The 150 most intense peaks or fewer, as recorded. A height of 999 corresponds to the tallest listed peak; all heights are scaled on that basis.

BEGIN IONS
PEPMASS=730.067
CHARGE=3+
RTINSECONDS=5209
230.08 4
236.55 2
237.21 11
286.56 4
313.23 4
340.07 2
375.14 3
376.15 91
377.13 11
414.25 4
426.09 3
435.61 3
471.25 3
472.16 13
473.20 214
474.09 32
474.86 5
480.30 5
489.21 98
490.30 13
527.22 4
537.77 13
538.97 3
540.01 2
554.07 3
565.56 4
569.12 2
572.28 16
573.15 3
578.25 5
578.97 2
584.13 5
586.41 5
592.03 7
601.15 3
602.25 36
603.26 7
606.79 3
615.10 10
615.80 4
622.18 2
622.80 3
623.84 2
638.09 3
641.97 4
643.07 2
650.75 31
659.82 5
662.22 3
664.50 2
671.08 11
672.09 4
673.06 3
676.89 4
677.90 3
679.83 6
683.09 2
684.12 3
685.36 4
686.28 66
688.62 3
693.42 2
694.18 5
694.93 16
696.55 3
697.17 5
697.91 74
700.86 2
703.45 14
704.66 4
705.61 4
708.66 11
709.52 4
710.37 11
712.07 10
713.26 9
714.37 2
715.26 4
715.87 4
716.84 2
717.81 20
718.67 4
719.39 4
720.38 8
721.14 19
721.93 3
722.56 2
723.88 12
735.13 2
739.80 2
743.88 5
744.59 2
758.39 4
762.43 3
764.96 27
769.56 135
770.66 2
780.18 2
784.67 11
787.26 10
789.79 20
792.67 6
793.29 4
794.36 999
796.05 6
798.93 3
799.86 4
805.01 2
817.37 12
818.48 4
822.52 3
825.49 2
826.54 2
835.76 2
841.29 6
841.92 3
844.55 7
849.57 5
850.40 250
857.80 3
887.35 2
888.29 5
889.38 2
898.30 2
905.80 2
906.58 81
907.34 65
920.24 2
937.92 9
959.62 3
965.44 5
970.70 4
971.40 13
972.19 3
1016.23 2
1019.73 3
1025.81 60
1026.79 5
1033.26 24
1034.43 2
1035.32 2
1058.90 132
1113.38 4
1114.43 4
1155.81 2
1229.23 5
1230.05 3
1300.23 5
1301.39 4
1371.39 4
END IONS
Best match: [TMT6plex]-SQQSDEEPVAASQLLK[TMT6plex]
Posterior probability: 90%
Mods: a TMT 6/10/11-plex tag on the N-terminus and a TMT 6/10/11-plex tag on K16
Calculated mass: 2187.1789 Da
Organism: Mus musculus
What each peak is: y1 at 376.15, y1 iso1 at 377.13, y2 at 489.21, y2 iso1 at 490.30, y3 at 602.25, y3 iso1 at 603.26, b10 2+ at 650.75, b11 2+ at 686.28, y12 2+ at 764.96, b13 2+ at 794.36, b14 2+ at 850.40, b15 2+ at 906.58, b7 at 1033.26, b7 iso1 at 1034.43, y8 at 1058.90

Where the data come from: The sample was taken from Mus musculus. Digested with trypsin. Which fragmentation method? CID. MS2 resolution: low (0.5 m/z tolerance).